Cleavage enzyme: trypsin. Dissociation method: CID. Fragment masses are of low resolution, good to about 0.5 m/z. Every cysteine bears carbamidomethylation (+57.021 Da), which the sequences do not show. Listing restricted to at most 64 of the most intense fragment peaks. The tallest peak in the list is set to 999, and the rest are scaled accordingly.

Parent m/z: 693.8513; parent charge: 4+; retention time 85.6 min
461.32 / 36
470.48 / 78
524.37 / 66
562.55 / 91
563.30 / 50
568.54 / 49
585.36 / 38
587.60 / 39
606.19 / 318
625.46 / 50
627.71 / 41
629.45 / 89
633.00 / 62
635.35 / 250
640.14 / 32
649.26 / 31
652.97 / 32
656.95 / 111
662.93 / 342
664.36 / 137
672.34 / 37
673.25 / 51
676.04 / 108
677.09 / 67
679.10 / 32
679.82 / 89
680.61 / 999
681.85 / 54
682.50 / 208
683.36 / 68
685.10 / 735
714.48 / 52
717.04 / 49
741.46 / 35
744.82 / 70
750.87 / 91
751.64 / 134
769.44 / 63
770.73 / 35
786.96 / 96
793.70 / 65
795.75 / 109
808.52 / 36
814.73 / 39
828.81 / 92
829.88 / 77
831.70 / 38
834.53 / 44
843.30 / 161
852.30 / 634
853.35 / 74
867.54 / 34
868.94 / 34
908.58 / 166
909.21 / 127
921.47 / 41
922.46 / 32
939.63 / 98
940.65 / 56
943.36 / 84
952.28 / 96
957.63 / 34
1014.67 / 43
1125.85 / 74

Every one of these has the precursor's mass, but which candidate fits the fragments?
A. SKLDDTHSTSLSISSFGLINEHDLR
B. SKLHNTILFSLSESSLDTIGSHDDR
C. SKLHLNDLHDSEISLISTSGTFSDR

Option C.

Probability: 99%
Fragment annotation: y4 at 524.37, b16 3+ at 606.19, b17 3+ at 635.35, y6-H2O at 664.36, y6 at 682.50, y6 13C at 683.36, y7 at 769.44, b14 2+ at 795.75, b7 at 808.52, b23 3+ at 828.81, b15 2+ at 852.30, b16 2+ at 908.58, b8 at 921.47, b17 2+ at 952.28